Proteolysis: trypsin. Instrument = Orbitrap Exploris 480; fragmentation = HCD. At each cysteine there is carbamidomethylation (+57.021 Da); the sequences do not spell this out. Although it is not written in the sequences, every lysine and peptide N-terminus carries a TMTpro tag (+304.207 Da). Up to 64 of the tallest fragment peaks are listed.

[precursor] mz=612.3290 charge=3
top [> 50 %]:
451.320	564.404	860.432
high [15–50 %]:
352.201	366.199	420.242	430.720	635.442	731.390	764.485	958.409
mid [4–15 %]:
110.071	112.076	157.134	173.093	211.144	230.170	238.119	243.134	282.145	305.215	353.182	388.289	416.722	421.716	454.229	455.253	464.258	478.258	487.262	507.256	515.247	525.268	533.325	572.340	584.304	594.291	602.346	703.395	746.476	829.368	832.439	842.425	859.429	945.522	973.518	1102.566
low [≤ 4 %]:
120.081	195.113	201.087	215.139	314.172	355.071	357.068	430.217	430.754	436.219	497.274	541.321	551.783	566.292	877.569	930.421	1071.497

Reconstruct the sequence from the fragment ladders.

Precursor at m/z 612.3290 and 3+, hence neutral mass 1833.965 Da.

y series read C-terminus first; origin at water plus a proton (19.018):
y1 451.320: +432.302 = K(+304.21)
y2 564.404: +113.084 = L/I
y3 635.442: +71.038 = A
y4 764.485: +129.043 = E
y5 877.569: +113.084 = L/I
Gap from the last y ion to MH+: 957.40 = an unread stretch

b ions, from the N-terminus, starting at a proton (1.007):
b1 420.242: +419.235 = D with the terminal +304.21
b2 533.325: +113.083 = L/I
b? 829.368: +296.043 = an unread stretch
b? 958.409: +129.041 = E
b? 1071.497: +113.088 = L/I

Combined: DL{296.043}ELEALK. These steps give only the mass of each gap. L stands for leucine or isoleucine, which have the same mass.

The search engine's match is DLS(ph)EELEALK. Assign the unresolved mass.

296.043 Da is S(ph)E, whose residues add up to 296.041.
Whole peptide: calculated 1833.962 Da, measured 1833.965.

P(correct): 99%
Ions assigned: y1 at 451.320, y2 at 564.404, y3 at 635.442, y4 at 764.485, y5 at 877.569, b1 at 420.242, b2 at 533.325, b4 at 829.368, b5 at 958.409, b6 at 1071.497, y4-H2O at 746.476, b3-H3PO4 at 602.346, b4-H3PO4 at 731.390, b5-H3PO4 at 860.432, b6-H3PO4 at 973.518, b7-H3PO4 at 1102.566, a5 at 930.421, int. EA-CO at 173.093, int. EA at 201.087, int. EL-CO at 215.139, int. EL at 243.134, int. LEA at 314.172, tag ion at 305.215